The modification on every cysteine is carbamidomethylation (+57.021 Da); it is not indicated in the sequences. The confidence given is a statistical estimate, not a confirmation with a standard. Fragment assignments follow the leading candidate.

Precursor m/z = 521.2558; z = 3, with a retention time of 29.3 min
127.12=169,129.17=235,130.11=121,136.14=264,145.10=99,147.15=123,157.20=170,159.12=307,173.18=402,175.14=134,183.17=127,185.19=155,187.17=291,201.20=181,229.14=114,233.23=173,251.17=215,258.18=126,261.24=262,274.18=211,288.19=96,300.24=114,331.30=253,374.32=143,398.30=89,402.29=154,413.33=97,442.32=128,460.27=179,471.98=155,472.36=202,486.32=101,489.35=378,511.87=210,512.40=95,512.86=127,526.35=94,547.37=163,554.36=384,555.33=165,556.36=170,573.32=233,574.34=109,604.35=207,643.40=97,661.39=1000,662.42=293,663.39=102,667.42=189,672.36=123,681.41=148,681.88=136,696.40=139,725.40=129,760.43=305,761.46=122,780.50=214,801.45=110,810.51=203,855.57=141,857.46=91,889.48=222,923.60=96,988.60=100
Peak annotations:
- 147.15: y1
- 413.33: y3
- 526.35: y4
- 696.40: y6
- 810.51: y7
- 923.60: y8
- 556.36: y10++
- 173.18: b2
- 288.19: b3
- 258.18: y2-H2O
- 145.10: a2
- 136.14: immonium Y
ID: GDDYSTLNGLLHEK
Assignment confidence: 0.99
Alternatives: none in contention
Modifications: none; Precursor mass error: +2.3 ppm; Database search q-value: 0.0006; From protein: CBS domain containing protein (Nmar_1007, A9A3H1); Position in protein: 365-378; Organism: Nitrosopumilus maritimus; Neutral mass: 1560.746 Da; Stretches of unproven order: G1-D2, S5-T6, G9-L10, H12-E13

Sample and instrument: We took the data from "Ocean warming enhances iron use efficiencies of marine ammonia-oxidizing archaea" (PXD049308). Taxonomy: Nitrosopumilus maritimus SCM1. Recorded for this sample: strain: SCM1; material: whole cells; medium: trace metal clean medium with 1 mM ammonia. Digestion protease: trypsin. Spectrometer: Orbitrap Fusion. Expect fragment mass errors of up to 0.5 m/z.